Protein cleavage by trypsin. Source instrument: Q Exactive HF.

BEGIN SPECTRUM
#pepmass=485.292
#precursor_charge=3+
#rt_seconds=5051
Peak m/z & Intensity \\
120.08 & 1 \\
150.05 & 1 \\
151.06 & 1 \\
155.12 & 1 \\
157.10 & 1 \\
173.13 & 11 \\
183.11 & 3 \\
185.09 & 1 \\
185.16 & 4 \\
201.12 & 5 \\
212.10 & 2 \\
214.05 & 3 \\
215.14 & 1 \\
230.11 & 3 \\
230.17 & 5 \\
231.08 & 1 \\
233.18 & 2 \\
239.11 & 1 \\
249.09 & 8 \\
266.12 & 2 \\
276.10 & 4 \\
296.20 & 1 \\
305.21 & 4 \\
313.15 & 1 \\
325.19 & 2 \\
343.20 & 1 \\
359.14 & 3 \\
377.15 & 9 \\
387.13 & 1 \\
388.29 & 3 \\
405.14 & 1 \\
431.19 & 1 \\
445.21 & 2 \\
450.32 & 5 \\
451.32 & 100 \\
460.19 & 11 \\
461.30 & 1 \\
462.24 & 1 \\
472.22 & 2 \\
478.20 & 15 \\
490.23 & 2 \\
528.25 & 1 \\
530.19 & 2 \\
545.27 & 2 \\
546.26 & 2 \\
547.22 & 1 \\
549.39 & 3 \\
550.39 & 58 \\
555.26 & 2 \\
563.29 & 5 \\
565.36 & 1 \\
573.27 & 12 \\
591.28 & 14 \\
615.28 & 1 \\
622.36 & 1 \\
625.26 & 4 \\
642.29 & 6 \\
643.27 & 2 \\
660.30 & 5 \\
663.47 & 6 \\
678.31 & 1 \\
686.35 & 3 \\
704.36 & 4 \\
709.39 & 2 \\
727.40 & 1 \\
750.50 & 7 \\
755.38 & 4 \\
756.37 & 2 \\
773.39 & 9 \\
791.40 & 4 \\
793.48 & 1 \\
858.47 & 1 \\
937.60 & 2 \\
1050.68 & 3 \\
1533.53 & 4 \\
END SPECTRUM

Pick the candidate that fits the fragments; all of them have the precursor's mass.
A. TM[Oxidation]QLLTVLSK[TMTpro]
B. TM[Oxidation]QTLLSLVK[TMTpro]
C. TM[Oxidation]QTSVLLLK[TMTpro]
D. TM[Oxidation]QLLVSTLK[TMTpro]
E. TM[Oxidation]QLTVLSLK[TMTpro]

B, peptide TM[Oxidation]QTLLSLVK[TMTpro]. Matched fragment ions of the b and y series: 6 for A, 10 for B, 4 for C, 4 for D and 5 for E.

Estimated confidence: almost certain, 99%
Ion assignments:
mz,ion
451.32,y1 +K[TMTpro]
550.39,y2 +V
663.47,y3 +L
750.50,y4 +S
249.09,b2 +TM[Oxidation]
377.15,b3 +Q
478.20,b4 +T
591.28,b5 +L
704.36,b6 +L
791.40,b7 +S
185.09,b2-CH4SO
231.08,b2-H2O
313.15,b3-CH4SO
359.14,b3-H2O
460.19,b4-H2O
573.27,b5-H2O
686.35,b6-H2O
727.40,b7-CH4SO
773.39,b7-H2O
563.29,a5
173.13,LS-CO internal
183.11,LS-H2O internal
201.12,LS internal
212.10,QT-H2O internal
215.14,TL internal
230.11,QT internal
276.10,M[Oxidation]Q internal
325.19,QTL-H2O internal
343.20,QTL internal
490.23,M[Oxidation]QTL internal
305.21,tag ion